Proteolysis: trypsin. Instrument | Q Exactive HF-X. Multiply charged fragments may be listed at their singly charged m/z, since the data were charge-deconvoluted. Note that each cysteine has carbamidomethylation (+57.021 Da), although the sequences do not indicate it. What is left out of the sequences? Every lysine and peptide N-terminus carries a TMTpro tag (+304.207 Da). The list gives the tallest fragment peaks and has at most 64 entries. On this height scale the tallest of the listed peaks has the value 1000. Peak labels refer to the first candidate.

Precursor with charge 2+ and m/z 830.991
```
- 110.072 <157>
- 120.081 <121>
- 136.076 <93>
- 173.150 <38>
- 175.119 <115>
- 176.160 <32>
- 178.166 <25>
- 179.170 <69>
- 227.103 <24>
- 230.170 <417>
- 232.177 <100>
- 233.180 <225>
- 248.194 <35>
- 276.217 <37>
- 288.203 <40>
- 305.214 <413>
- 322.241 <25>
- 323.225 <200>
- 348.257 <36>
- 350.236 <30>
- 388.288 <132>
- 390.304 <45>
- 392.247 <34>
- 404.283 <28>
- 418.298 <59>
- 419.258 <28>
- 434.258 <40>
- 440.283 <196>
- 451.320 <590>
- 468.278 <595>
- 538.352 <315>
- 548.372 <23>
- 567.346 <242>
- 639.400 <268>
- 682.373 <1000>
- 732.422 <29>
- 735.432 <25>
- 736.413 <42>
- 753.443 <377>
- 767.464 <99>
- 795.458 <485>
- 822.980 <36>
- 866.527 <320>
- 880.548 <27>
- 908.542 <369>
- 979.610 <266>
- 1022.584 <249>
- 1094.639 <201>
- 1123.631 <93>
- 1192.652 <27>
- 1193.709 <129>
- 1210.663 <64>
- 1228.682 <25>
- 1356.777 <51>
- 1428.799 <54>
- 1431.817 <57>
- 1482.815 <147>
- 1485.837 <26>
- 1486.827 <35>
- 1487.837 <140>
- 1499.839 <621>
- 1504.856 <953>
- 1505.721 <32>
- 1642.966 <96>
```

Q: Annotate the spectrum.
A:
ion	m/z
b3+	682.373
b1+	468.278
y1+	451.320
b4+	795.458
whole tag	305.214
y4+	753.443
b5+	908.542
y5+	866.527
y2+	538.352
y3+	639.400
y6+	979.610
b6+	1022.584
b2+	567.346
y7+	1094.639
a1+	440.283
y8+	1193.709
a4+	767.464
imm. Y	136.076
b7+	1123.631
b8+	1210.663
y4-NH3+	736.413
b8-H2O+	1192.652
a5+	880.548
y4-H2O+	735.432

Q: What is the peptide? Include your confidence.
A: YVDILNTSK (near certain, 99%)

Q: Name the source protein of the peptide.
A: Protein transport protein sec16 (SEC16A, A0A9F2WL38), residues 2185 to 2193.